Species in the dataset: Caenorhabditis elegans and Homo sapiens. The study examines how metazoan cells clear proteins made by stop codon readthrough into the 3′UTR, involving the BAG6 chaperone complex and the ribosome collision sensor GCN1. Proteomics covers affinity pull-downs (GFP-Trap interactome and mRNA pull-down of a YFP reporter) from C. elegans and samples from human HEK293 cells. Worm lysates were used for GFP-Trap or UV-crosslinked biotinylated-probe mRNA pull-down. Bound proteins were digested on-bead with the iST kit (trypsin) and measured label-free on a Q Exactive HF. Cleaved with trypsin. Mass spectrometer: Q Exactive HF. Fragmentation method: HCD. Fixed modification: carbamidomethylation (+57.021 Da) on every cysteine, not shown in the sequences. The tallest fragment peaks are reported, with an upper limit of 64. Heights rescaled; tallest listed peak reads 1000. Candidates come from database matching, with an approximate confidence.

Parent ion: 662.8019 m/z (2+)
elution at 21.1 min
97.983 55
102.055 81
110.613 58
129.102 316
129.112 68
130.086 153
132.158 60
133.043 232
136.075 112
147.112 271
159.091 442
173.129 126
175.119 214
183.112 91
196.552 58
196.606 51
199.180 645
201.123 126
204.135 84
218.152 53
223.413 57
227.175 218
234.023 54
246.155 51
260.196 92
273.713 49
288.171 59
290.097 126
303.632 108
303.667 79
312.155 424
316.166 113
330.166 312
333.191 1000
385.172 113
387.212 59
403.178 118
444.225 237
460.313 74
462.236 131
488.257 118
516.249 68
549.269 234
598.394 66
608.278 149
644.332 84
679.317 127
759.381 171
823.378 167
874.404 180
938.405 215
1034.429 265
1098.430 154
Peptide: IICDGSASM[Oxidation]QAR
How sure: firm, 99%
Modified residues: oxidation on M9; Molecular formula: C51H89N17O20S2; Monoisotopic mass: 1323.5911 Da; Mass error: -1.4 ppm; Intensity explained: 33%; Backbone bonds with an ion: 7 of 11; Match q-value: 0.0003; Protein: Interferon-related developmental regulator 1 (IFRD1, O00458); Protein positions: 176-187; Stretches of unproven order: G5-S6, S8-Q10
Peak labels:
- immonium R, 129.112
- immonium C(cam), 133.043
- y1, 175.119
- a2, 199.180
- b2, 227.175
- y2, 246.155
- b3, 387.212
- y8-H2O 2+, 403.178
- y5, 608.278
- y6, 679.317
- y8, 823.378
- y9-CH4SO, 874.404
- y9, 938.405
- y10-CH4SO, 1034.429
- y10, 1098.430